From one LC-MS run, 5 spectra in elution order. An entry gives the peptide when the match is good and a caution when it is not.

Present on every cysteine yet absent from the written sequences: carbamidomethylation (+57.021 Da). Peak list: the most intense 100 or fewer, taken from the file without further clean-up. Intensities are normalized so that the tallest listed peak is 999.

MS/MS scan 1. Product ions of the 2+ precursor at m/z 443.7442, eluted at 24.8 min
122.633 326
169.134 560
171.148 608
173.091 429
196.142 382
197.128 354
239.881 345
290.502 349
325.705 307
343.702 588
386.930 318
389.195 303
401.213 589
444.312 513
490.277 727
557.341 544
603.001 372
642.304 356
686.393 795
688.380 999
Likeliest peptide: not identified

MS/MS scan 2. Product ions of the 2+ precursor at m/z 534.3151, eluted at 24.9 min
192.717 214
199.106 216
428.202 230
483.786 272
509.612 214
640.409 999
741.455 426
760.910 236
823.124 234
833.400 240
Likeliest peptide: TPQTPVVLGR [85%]
Backbone bonds with an ion: 4 of 9
Labelled peaks:
ion	m/z
b2	199.106
y9 2+	483.786
y6	640.409
y7	741.455

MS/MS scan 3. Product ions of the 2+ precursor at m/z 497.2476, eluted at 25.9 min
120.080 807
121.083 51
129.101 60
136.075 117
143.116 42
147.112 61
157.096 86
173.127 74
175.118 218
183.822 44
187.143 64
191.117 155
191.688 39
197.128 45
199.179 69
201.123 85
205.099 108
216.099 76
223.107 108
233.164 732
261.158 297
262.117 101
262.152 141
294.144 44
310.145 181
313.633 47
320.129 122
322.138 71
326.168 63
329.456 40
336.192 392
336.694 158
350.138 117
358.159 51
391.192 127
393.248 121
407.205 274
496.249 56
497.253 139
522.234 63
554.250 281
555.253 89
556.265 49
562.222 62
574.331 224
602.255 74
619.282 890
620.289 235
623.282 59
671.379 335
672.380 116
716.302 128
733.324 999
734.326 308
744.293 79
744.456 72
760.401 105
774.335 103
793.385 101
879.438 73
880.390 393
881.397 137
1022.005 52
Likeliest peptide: not identified

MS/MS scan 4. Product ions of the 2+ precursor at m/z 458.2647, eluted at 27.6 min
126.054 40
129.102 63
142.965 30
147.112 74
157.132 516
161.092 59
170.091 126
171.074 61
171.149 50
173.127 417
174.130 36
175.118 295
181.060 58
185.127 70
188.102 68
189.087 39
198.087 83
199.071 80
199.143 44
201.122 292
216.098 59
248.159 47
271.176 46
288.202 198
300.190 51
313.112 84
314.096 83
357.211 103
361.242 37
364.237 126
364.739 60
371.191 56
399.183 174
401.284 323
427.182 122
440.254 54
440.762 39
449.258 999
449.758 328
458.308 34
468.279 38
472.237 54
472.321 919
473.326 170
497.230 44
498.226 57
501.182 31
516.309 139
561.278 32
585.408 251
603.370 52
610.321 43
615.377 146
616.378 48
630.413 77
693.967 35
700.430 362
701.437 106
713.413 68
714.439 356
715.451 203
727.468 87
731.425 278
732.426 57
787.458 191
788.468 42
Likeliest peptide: QSDIAILR [99%]
Backbone bonds with an ion: 7 of 7
Labelled peaks:
ion	m/z
int IA-CO	157.132
y1	175.118
int IA	185.127
a2	188.102
b2-H2O	198.087
b2-NH3	199.071
b2	216.098
y2-NH3	271.176
y2	288.202
b3-H2O	313.112
b3-NH3	314.096
y3	401.284
b4-NH3	427.182
p-H2O 2+	449.258
p-H2O 2+ M+1	449.758
y4	472.321
y4 M+1	473.326
b5-H2O	497.230
y5	585.408
b6-H2O	610.321
y6	700.430
y6 M+1	701.437
y7	787.458
y7 M+1	788.468

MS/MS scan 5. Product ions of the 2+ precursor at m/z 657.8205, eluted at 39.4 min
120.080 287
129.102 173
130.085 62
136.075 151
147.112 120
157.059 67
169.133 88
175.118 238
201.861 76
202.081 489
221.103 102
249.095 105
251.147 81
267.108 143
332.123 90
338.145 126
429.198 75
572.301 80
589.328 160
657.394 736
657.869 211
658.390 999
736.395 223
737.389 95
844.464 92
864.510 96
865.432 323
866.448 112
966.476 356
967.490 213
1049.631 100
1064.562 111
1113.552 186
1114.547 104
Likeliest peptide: SNFTEFTEAIR [99%]
Backbone bonds with an ion: 6 of 10
Labelled peaks:
ion	m/z
immonium F	120.080
y1	175.118
b2	202.081
b3-NH3	332.123
y5-NH3	572.301
y5	589.328
y6	736.395
y7	865.432
y8	966.476
y9	1113.552
y9 M+1	1114.547

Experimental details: Cleavage enzyme: trypsin. The spectra come from Orbitrap Exploris 480, and fragmentation was by HCD.